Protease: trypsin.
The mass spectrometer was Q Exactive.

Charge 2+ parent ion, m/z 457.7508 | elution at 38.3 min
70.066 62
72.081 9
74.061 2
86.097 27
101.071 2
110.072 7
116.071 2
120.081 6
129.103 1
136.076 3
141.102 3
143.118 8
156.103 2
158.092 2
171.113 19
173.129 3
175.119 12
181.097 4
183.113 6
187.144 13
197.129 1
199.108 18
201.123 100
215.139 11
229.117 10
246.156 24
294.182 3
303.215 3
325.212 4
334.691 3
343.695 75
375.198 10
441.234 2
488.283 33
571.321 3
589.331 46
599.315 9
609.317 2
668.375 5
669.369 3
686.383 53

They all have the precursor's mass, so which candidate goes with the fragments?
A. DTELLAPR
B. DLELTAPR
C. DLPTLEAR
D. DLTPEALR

C; DLPTLEAR.

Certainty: high, 99%
Peak labels: immonium P at 70.066 | immonium T at 74.061 | immonium L/I at 86.097 | y1-NH3 at 158.092 | int(PT-CO) at 171.113 | y1 at 175.119 | int(PT-H2O) at 181.097 | int(TL-CO) at 187.144 | int(TL-H2O) at 197.129 | int(PT) at 199.108 | a2 at 201.123 | int(TL) at 215.139 | b2 at 229.117 | y2 at 246.156 | y6-H2O++ at 334.691 | y6++ at 343.695 | y3 at 375.198 | int(PTLE) at 441.234 | y4 at 488.283 | y5-H2O at 571.321 | y5 at 589.331 | y6-H2O at 668.375 | y6 at 686.383